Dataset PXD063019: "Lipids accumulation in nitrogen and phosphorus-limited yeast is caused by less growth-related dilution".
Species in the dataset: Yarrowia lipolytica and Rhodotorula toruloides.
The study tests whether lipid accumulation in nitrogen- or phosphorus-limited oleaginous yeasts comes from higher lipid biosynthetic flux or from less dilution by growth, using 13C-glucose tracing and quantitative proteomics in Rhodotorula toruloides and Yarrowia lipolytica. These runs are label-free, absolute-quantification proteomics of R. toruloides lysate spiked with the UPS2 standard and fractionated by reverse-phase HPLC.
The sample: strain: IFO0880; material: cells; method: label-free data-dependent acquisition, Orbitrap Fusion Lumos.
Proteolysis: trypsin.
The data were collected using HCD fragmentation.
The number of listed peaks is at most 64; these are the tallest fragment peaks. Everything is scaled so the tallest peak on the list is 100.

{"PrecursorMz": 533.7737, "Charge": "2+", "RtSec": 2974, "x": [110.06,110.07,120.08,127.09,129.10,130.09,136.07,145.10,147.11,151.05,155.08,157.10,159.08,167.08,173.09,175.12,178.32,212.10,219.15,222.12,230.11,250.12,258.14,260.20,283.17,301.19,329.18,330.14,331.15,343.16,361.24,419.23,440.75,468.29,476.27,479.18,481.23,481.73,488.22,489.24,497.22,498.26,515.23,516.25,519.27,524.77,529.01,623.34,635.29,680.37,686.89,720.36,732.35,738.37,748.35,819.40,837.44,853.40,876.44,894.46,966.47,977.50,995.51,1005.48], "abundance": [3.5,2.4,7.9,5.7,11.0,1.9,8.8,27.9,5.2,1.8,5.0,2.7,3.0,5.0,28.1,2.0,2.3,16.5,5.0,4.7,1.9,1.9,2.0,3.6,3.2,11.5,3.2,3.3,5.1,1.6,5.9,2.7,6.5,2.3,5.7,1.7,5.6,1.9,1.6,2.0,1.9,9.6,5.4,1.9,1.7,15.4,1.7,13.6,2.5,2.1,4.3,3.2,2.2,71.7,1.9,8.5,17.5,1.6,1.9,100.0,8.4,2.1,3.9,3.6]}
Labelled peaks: y1 = 147.11, y2 = 260.20, y3 = 361.24, y4 = 476.27, y5 = 623.34, y6 = 738.37, y7 = 837.44, y7++ = 419.23, y8 = 894.46, y9 = 995.51, y9++ = 498.26, b2 = 173.09, b3 = 230.11, b4 = 329.18, y1-H2O = 129.10, y1-NH3 = 130.09, y6-H2O = 720.36, y8-H2O = 876.44, y9-H2O = 977.50, y9-H2O++ = 489.24, b2-H2O = 155.08, b3-H2O = 212.10, a2 = 145.10, a4 = 301.19, p-H2O++ = 524.77, internal GV = 157.10, internal TG = 159.08, internal TGV = 258.14, internal DFDT = 479.18, imm F = 120.08
Assignment: ATGVDFDTLK
Conf.: 99%
Alternatives: none in contention
Mods: none | Elemental formula: C47H75N11O17 | Theoretical neutral mass: 1065.5342 Da | Share of listed intensity explained: 76% | Observed mass: 1065.533 Da | Order not fixed by the main ion series: none